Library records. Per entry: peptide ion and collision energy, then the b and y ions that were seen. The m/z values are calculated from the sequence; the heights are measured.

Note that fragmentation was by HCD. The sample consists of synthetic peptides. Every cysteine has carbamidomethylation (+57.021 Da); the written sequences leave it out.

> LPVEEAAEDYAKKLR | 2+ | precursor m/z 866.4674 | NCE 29
175.119: 96 "y1"
211.144: 200 "b2"
288.203: 70 "y2"
310.213: 94 "b3"
416.298: 104 "y3"
439.255: 144 "b4"
447.264: 12 "y7 2+"
544.393: 39 "y4"
568.298: 147 "b5"
582.822: 31 "y10 2+"
615.430: 50 "y5"
639.335: 114 "b6"
647.344: 45 "y11 2+"
710.372: 51 "b7"
711.865: 189 "y12 2+"
761.399: 147 "y13 2+"
778.493: 213 "y6"
809.925: 999 "y14 2+"
839.415: 39 "b8"
893.520: 170 "y7"
954.441: 66 "b9"
1022.563: 209 "y8"
1093.600: 311 "y9"
1117.505: 14 "b10"
1164.637: 282 "y10"
1293.680: 210 "y11"
1422.722: 200 "y12"
1444.732: 20 "b13"
1521.791: 124 "y13"
1557.816: 21 "b14"
1618.844: 16 "y14"

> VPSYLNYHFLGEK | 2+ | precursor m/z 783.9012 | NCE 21
147.113: 66 "y1"
197.128: 80 "b2"
276.155: 19 "y2"
284.160: 50 "b3"
333.177: 118 "y3"
446.261: 54 "y4"
447.224: 52 "b4"
447.229: 52 "y7 2+"
560.308: 75 "b5"
560.793: 15 "y9 2+"
593.329: 75 "y5"
642.325: 62 "y10 2+"
674.351: 35 "b6"
685.841: 250 "y11 2+"
710.848: 84 "b12 2+"
730.388: 119 "y6"
734.367: 999 "y12 2+"
837.414: 34 "b7"
893.452: 69 "y7"
974.473: 48 "b8"
1007.495: 149 "y8"
1120.579: 110 "y9"
1121.542: 74 "b9"
1234.625: 68 "b10"
1283.642: 38 "y10"
1291.647: 18 "b11"
1370.674: 143 "y11"
1420.690: 25 "b12"
1467.727: 15 "y12"

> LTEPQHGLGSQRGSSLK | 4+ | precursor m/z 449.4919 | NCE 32
147.113: 353 "y1"
215.139: 171 "b2"
260.197: 70 "y2"
347.229: 14 "y3"
409.558: 128 "y12 3+"
431.741: 22 "y8 2+"
441.234: 41 "b4"
452.244: 21 "y13 3+"
460.251: 126 "y9 2+"
484.595: 999 "y14 3+"
516.793: 40 "y10 2+"
545.304: 453 "y11 2+"
550.285: 51 "b16 3+"
561.292: 106 "y16 3+"
613.834: 864 "y12 2+"
677.863: 104 "y13 2+"
726.389: 564 "y14 2+"
768.382: 43 "b15 2+"
862.474: 16 "y8"
919.496: 94 "y9"
1032.580: 23 "y10"
1089.601: 89 "y11"
1226.660: 34 "y12"

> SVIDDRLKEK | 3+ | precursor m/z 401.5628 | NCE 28
147.113: 70 "y1"
187.108: 116 "b2"
276.155: 40 "y2"
337.221: 25 "y5 2+"
394.735: 273 "y6 2+"
404.250: 7 "y3"
452.248: 154 "y7 2+"
508.790: 999 "y8 2+"
517.334: 4 "y4"
558.325: 64 "y9 2+"
673.436: 12 "y5"
788.462: 23 "y6"
903.489: 61 "y7"

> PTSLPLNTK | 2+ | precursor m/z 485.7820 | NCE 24
147.113: 80 "y1"
199.108: 474 "b2"
248.160: 67 "y2"
286.140: 140 "b3"
286.674: 7 "y5 2+"
362.203: 72 "y3"
399.224: 192 "b4"
437.256: 12 "y8 2+"
475.287: 21 "y4"
496.277: 9 "b5"
572.340: 930 "y5"
609.361: 13 "b6"
685.424: 120 "y6"
723.404: 22 "b7"
772.456: 999 "y7"
824.451: 8 "b8"
873.504: 527 "y8"

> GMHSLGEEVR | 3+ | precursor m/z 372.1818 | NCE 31
137.597: 13 "y2 2+"
175.119: 601 "y1"
189.069: 5 "b2"
207.084: 42 "b4 2+"
266.640: 6 "y4 2+"
274.187: 966 "y2"
292.136: 19 "b6 2+"
295.151: 11 "y5 2+"
326.128: 188 "b3"
356.658: 9 "b7 2+"
395.209: 57 "y7 2+"
403.230: 999 "y3"
413.160: 240 "b4"
463.738: 41 "y8 2+"
526.244: 54 "b5"
532.273: 288 "y4"
583.266: 207 "b6"
589.294: 409 "y5"
702.378: 16 "y6"
712.308: 47 "b7"
789.410: 42 "y7"
841.351: 9 "b8"

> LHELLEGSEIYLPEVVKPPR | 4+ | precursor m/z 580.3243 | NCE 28
175.119: 23 "y1"
249.163: 98 "y4 2+"
251.150: 46 "b2"
368.205: 18 "b6 2+"
369.224: 79 "y3"
380.193: 41 "b3"
396.716: 19 "b7 2+"
399.905: 35 "y10 3+"
437.599: 57 "y11 3+"
440.232: 27 "b8 2+"
461.279: 747 "y8 2+"
493.277: 64 "b4"
497.319: 24 "y4"
504.753: 31 "b9 2+"
517.821: 312 "y9 2+"
596.388: 45 "y5"
599.353: 999 "y10 2+"
606.361: 95 "b5"
655.895: 410 "y11 2+"
695.456: 25 "y6"
720.417: 109 "y12 2+"
735.404: 134 "b6"
792.425: 123 "b7"
879.457: 65 "b8"
921.552: 161 "y8"
1008.500: 230 "b9"
1121.584: 25 "b10"